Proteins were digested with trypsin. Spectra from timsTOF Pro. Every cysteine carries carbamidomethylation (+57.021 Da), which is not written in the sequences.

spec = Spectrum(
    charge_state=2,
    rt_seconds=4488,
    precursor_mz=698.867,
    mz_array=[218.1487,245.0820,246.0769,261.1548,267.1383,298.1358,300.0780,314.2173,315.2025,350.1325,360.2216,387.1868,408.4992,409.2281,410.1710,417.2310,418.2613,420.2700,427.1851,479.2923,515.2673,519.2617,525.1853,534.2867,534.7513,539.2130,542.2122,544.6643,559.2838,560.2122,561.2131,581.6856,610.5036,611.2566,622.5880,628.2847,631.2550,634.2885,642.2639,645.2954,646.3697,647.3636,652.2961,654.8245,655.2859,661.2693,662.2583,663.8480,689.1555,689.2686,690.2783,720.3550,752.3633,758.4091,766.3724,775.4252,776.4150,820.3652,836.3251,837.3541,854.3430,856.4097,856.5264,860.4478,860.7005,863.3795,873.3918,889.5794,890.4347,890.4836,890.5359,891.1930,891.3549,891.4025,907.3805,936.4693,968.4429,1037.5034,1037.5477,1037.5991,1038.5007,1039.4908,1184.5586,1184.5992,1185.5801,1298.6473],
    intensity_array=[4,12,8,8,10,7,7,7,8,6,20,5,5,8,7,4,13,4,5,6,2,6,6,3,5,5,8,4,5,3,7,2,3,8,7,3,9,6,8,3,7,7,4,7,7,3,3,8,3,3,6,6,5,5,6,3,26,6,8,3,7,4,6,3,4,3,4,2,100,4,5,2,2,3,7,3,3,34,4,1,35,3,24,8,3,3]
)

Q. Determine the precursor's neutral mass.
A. By the relation M = (m/z − 1.00728) × 2, M is 1395.719 Da.

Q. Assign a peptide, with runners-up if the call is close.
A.
1) VLFFDELDSIAK, near certain, 99%

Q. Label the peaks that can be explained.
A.
890.4347,y8
1038.5007,y9 iso1
1037.5034,y9
360.2216,b3
418.2613,y4
1184.5992,y10
646.3697,y6
519.2617,y9++
218.1487,y2
775.4252,y7
515.2673,y5-H2O

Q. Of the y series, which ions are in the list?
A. y2, y4, y6, y7, y8, y9 and y10.

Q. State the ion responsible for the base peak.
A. m/z 890.4347 = y8; the last 8 residues (DELDSIAK), charge 1+.

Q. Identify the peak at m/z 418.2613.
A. The m/z 418.2613 peak is y4, meaning the last 4 residues (SIAK), charge 1+.